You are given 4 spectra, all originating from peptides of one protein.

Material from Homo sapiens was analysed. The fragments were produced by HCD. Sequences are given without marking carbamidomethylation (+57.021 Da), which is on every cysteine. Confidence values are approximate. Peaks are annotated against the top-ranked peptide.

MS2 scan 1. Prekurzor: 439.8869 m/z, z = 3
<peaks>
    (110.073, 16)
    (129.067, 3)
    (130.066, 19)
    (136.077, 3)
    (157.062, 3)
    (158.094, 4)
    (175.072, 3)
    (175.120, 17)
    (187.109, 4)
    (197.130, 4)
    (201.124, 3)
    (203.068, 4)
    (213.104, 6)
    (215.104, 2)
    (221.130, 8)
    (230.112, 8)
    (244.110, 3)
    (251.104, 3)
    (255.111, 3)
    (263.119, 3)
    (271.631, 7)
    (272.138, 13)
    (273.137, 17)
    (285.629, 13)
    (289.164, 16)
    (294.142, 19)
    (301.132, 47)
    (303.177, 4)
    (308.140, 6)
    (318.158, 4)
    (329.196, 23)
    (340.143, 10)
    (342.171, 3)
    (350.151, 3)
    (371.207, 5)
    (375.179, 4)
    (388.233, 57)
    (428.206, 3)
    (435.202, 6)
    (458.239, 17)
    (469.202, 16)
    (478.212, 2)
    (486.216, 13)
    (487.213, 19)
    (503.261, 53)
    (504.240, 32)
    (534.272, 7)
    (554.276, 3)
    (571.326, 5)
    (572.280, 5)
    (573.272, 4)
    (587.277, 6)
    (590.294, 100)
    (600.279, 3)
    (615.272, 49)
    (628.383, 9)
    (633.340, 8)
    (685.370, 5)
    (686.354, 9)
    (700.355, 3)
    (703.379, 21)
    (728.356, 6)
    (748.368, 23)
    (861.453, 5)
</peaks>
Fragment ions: 110.073 is Imm-H | 136.077 is Imm-Y | 158.094 is y1-NH3+ | 175.072 is int. SD-CO | 175.120 is y1+ | 187.109 is int. DV-CO | 201.124 is int. LS | 203.068 is int. SD | 215.104 is int. DV | 244.110 is b3++ | 272.138 is y2-NH3+ | 273.137 is a2+ | 289.164 is y2+ | 301.132 is b2+ | 308.140 is b4++ | 350.151 is int. YW | 371.207 is y3-NH3+ | 388.233 is y3+ | 469.202 is b3-H2O+ | 478.212 is int. YWQ | 487.213 is b3+ | 503.261 is y4+ | 572.280 is y5-H2O+ | 573.272 is y5-NH3+ | 587.277 is a4+ | 590.294 is y5+ | 615.272 is b4+ | 685.370 is y6-H2O+ | 686.354 is y6-NH3+ | 703.379 is y6+ | 728.356 is b5+
Best match: HYWQLSDVNR
Conf.: very high

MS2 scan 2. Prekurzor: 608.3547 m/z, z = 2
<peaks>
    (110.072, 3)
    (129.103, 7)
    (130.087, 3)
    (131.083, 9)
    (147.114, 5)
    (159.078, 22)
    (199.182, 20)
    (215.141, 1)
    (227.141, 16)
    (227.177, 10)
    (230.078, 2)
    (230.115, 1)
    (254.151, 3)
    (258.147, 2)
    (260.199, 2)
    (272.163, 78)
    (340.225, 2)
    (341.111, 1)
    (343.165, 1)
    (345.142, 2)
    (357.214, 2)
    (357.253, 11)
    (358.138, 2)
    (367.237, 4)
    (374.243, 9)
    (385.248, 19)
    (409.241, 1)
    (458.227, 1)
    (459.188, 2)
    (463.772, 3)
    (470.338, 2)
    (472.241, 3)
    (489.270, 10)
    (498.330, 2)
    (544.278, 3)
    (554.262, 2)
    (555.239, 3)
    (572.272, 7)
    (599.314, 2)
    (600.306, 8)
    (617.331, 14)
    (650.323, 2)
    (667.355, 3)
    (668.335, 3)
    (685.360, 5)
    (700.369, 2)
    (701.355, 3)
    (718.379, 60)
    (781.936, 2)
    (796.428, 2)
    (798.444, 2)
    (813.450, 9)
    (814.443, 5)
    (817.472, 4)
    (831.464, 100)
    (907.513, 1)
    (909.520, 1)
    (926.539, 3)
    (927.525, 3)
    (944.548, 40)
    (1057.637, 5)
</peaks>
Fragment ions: 129.103 is y1-H2O+ | 130.087 is y1-NH3+ | 131.083 is a2+ | 147.114 is y1+ | 159.078 is b2+ | 199.182 is int. LI-CO | 215.141 is int. LT | 227.177 is int. LI | 230.078 is int. DN | 230.115 is int. TQ | 254.151 is b3-H2O+ | 260.199 is y2+ | 272.163 is b3+ | 343.165 is int. DNL | 345.142 is int. TQD | 357.214 is y3-NH3+ | 357.253 is a4+ | 358.138 is int. QDN | 367.237 is b4-H2O+ | 374.243 is y3+ | 385.248 is b4+ | 458.227 is int. LTQD | 459.188 is int. TQDN | 463.772 is y8-H2O++ | 470.338 is a5+ | 472.241 is y4-NH3+ | 489.270 is y4+ | 498.330 is b5+ | 599.314 is y5-H2O+ | 600.306 is y5-NH3+ | 617.331 is y5+ | 700.369 is y6-H2O+ | 701.355 is y6-NH3+ | 718.379 is y6+ | 813.450 is y7-H2O+ | 814.443 is y7-NH3+ | 831.464 is y7+ | 926.539 is y8-H2O+ | 927.525 is y8-NH3+ | 944.548 is y8+ | 1057.637 is y9+
Best match: SALILTQDNLK
Conf.: very high

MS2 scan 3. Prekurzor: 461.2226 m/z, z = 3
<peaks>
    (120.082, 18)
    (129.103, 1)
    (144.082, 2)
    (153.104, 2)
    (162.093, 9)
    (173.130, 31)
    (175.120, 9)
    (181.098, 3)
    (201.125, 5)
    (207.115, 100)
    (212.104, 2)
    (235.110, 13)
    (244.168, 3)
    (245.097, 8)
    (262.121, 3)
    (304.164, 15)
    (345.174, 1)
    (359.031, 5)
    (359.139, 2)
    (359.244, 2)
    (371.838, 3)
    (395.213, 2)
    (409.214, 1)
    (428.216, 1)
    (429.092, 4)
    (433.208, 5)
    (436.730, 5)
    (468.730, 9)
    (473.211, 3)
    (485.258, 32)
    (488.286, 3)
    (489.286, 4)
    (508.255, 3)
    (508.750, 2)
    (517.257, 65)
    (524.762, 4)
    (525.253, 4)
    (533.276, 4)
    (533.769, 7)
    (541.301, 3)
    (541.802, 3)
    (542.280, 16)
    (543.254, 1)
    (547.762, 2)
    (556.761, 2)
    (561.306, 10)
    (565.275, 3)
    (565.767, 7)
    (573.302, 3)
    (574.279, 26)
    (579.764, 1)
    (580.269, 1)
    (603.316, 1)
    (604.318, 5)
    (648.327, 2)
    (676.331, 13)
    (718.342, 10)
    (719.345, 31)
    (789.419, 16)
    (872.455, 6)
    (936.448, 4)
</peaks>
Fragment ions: 120.082 is Imm-F | 175.120 is y1+ | 207.115 is a2+ | 212.104 is int. NP | 235.110 is b2+ | 245.097 is int. PM(ox) | 262.121 is int. FN | 304.164 is y2+ | 345.174 is y8+++ | 359.139 is int. NPM(ox) | 395.213 is y6++ | 433.208 is y3+ | 436.730 is y7-CH4SO++ | 468.730 is y7++ | 473.211 is int. PM(ox)LD | 485.258 is y8-CH4SO++ | 508.255 is y8-H2O++ | 517.257 is y8++ | 542.280 is y9-CH4SO++ | 561.306 is y4+ | 565.275 is y9-H2O++ | 565.767 is y9-NH3++ | 574.279 is y9++ | 676.331 is y5+ | 789.419 is y6+ | 872.455 is y7-CH4SO+ | 936.448 is y7+
Best match: SFNPM(ox)LDKEER
Conf.: very high
Likely also present: SIDDEALR, charge 2, m/z 459.73; its peaks: 201.125 is b2+ | 359.244 is y3+ | 488.286 is y4+ | 603.316 is y5+ | 718.342 is y6+

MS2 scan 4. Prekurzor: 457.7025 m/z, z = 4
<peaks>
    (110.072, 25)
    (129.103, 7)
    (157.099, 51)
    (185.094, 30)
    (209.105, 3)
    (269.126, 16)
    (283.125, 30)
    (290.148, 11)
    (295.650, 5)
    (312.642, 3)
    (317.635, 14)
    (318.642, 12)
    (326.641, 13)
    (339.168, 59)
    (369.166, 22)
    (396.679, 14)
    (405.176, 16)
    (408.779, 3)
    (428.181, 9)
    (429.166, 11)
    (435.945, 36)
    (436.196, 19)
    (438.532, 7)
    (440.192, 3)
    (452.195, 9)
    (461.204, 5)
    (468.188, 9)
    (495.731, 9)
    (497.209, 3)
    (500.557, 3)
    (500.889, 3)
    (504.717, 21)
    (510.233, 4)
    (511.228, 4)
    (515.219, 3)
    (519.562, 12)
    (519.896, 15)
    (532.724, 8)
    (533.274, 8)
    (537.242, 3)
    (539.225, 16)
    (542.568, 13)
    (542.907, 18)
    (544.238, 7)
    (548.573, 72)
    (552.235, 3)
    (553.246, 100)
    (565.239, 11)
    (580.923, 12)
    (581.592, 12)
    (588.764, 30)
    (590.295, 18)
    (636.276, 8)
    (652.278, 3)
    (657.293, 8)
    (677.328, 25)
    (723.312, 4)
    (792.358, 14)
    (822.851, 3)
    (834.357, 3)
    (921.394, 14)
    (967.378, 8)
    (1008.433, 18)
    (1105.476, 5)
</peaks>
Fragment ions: 110.072 is Imm-H | 157.099 is a2+ | 185.094 is b2+ | 209.105 is int. HA | 290.148 is y2+ | 295.650 is y5++ | 317.635 is b7-H2O++ | 326.641 is b7++ | 339.168 is y6++ | 369.166 is y10+++ | 396.679 is y7++ | 405.176 is y3+ | 428.181 is int. PSGGE | 429.166 is int. PSED | 435.945 is y17++++ | 436.196 is y17++++ M+1 | 438.532 is y12+++ | 452.195 is y8-H2O++ | 461.204 is y8++ | 497.209 is b6-H2O+ | 500.557 is y14+++ | 500.889 is y14+++ M+1 | 504.717 is y9++ | 515.219 is b6+ | 519.562 is y15+++ | 519.896 is y15+++ M+1 | 533.274 is y4+ | 544.238 is y10-H2O++ | 548.573 is y16+++ | 553.246 is y10++ | 565.239 is int. PSGGEH | 580.923 is y17+++ | 588.764 is y11++ | 590.295 is y5+ | 652.278 is b7+ | 657.293 is y12++ | 677.328 is y6+ | 723.312 is b8+ | 792.358 is y7+ | 921.394 is y8+ | 1008.433 is y9+ | 1105.476 is y10+
Best match: SPSGGEHAPSEDSGKDRD
Conf.: very high

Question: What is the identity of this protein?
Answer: Phosphatidylinositol-3-phosphate phosphatase MTMR7 (MTMR7, Q9Y216).

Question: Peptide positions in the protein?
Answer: SFNPMLDKEER (113-123), HYWQLSDVNR (144-153), SALILTQDNLK (601-611), SPSGGEHAPSEDSGKDRD (634-651).

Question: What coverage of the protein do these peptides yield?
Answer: 50 of 660 residues, which is 8%.